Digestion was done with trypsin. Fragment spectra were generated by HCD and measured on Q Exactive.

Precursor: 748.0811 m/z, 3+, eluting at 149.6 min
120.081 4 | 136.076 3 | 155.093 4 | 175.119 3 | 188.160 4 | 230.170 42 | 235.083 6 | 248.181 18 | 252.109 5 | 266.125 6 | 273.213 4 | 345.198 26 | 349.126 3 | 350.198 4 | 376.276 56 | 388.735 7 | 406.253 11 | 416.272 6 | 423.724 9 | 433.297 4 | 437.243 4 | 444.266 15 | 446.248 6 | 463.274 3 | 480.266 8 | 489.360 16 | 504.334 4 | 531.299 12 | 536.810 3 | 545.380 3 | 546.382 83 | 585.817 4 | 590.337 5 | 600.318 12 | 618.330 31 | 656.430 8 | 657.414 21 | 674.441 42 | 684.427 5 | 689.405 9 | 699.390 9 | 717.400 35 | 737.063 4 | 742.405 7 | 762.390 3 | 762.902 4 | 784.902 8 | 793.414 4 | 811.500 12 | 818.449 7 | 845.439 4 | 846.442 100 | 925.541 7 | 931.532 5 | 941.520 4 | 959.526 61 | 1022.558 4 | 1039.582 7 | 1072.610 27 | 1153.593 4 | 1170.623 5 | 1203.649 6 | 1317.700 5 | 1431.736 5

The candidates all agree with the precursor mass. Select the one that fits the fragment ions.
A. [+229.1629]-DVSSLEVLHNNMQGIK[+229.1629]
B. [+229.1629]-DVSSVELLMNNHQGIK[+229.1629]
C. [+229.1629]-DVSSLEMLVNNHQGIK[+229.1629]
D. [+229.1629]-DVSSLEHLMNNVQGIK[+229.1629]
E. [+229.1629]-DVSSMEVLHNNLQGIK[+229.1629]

[+229.1629]-DVSSVELLMNNHQGIK[+229.1629], listed as B.

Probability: 99%
Marked peaks:
846.442  b6
546.382  y3
959.526  b7
376.276  y1
674.441  y4
230.170  tag ion
717.400  b5
618.330  b4
1072.610  b8
345.198  b1
657.414  y4-NH3
489.360  y2
444.266  b2
811.500  y5
600.318  b4-H2O
531.299  b3
406.253  y5²⁺
689.405  a5
699.390  b5-H2O
656.430  y4-H2O
784.902  b12²⁺
818.449  a6
742.405  prec-NH3³⁺
1039.582  y7
925.541  y6
416.272  a2
1203.649  b9
266.125  int. HQ
1431.736  b11
1170.623  y8
931.532  a7
252.109  int. NH
590.337  a4
1317.700  b10
1022.558  y7-NH3
1153.593  y8-NH3
585.817  y8²⁺
941.520  b7-H2O
463.274  y6²⁺